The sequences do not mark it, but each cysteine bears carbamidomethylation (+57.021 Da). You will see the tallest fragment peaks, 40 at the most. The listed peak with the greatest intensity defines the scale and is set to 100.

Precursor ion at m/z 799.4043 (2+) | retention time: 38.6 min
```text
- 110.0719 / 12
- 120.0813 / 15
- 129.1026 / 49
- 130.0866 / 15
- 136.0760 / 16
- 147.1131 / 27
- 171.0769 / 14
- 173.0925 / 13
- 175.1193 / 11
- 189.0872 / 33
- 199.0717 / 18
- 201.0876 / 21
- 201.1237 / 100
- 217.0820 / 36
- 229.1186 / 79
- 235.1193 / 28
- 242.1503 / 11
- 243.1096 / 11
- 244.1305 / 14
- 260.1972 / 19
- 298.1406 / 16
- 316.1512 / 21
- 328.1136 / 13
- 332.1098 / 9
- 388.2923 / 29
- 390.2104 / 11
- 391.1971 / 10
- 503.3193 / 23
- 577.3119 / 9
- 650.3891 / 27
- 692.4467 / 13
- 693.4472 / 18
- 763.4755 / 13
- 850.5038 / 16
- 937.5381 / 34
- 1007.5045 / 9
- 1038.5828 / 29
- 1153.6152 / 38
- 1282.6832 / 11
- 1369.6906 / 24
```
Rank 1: VESEDTSSLFDKLK
Reliability: firm, 99%
Other possibilities: none in contention
PTMs: none; Theoretical neutral mass: 1596.7883 Da; Intensity explained: 78%; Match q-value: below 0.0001; Taxon: Homo sapiens; Precursor neutral mass: 1596.794 Da; Order taken from the database: V1-E2
Marked peaks: 120.0813 (F immonium) | 129.1026 (y(1)-H2O) | 130.0866 (y(1)-NH3) | 147.1131 (y(1)) | 171.0769 (int(TS-H2O)) | 189.0872 (int(TS)) | 199.0717 (int(ES-H2O)) | 201.1237 (a(2)) | 217.0820 (int(ES)) | 229.1186 (b(2)) | 244.1305 (int(DK)) | 260.1972 (y(2)) | 298.1406 (b(3)-H2O) | 316.1512 (b(3)) | 332.1098 (int(SED)) | 388.2923 (y(3)) | 391.1971 (int(FDK)) | 503.3193 (y(4)) | 577.3119 (y(10)²⁺) | 650.3891 (y(5)) | 763.4755 (y(6)) | 850.5038 (y(7)) | 937.5381 (y(8)) | 1038.5828 (y(9)) | 1153.6152 (y(10)) | 1369.6906 (y(12))

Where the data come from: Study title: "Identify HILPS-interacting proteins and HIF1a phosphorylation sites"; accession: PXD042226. Species: Homo sapiens. Sample conditions: material: in vitro kinase reaction (recombinant GST-HIF1a); treatment: kinase: PLK1 T210D (active). Digestion: trypsin. Tandem mass spectra were obtained on Q Exactive by means of HCD fragmentation.